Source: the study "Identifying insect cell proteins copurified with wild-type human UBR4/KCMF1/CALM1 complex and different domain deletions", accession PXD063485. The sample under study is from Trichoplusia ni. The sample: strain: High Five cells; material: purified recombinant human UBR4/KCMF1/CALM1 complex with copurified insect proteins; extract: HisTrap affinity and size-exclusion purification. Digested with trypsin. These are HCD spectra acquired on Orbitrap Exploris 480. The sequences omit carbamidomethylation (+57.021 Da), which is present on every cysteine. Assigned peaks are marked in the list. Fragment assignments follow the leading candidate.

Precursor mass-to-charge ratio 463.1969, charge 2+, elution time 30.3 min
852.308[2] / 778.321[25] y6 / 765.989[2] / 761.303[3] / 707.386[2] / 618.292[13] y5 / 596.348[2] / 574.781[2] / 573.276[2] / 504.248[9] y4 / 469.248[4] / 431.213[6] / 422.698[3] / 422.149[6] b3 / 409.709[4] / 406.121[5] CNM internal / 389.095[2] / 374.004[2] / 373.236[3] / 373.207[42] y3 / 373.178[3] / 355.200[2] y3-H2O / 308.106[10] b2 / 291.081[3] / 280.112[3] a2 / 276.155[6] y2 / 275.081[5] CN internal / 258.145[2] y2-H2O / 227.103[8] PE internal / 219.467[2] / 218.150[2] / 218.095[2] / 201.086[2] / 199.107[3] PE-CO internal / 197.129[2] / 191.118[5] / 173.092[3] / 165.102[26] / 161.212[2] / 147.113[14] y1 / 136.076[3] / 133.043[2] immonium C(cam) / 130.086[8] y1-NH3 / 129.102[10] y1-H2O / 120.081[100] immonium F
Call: FCNMPEK
Match probability: 99%
Next best: n/a
Modifications: only the fixed ones | Theoretical neutral mass: 924.3834 Da | Precursor error: -4.4 ppm | Share of listed intensity explained: 74% | Cleavages seen: 6 of 6 | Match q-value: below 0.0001 | Protein match: Conserved oligomeric Golgi complex subunit 6 (LOC113493469, A0A7E5VG51) | Protein positions: 300-306 | Species: Trichoplusia ni | Observed mass: 924.379 Da | Order not fixed by the main ion series: none